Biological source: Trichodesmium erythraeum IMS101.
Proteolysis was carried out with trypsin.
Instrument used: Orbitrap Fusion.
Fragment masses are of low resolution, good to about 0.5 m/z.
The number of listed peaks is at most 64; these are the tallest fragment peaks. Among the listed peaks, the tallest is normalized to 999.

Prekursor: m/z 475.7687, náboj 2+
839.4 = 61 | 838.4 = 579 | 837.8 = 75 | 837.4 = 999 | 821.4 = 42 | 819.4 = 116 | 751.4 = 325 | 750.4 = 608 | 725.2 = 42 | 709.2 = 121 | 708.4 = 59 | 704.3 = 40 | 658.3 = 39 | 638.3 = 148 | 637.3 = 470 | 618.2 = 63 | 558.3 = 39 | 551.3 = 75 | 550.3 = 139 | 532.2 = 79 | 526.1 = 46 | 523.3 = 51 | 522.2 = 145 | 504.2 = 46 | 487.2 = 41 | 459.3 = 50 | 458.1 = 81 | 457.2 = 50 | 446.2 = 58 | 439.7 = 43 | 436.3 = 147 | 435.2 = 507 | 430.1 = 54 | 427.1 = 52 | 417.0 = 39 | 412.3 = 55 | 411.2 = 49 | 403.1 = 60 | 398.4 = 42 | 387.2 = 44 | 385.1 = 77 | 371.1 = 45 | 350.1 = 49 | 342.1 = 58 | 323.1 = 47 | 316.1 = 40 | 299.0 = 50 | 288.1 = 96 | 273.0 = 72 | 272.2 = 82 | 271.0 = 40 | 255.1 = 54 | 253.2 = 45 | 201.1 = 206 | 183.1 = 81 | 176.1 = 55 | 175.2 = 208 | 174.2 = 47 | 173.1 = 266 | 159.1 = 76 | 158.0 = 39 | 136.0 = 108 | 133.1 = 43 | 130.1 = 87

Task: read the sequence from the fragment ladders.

The precursor has m/z 475.7687 and charge 2+, which gives a neutral mass of 949.523 Da.

Reading the y ions from the C-terminus, with water plus a proton (19.018) as the start:
y1 175.2: +156.2 = R
y2 288.1: +112.9 = L/I
y3 435.2: +147.1 = F
y4 550.3: +115.1 = D
y5 637.3: +87.0 = S
y6 750.4: +113.1 = L/I
y7 837.4: +87.0 = S
From the end of the y ladder to the whole peptide (MH+): 113.1 = L/I

The match is ISLSDFLR (calculated mass 949.523 Da). Note that the steps do not separate L from I.

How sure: 99%
Peak assignments: 837.4 is y7; 750.4 is y6; 435.2 is y3; 637.3 is y5; 751.4 is y6 13C; 173.1 is a2; 175.2 is y1; 201.1 is b2; 638.3 is y5 13C; 436.3 is y3 13C; 550.3 is y4; 819.4 is y7-H2O; 288.1 is y2; 183.1 is b2-H2O; 532.2 is y4-H2O; 158.0 is y1-NH3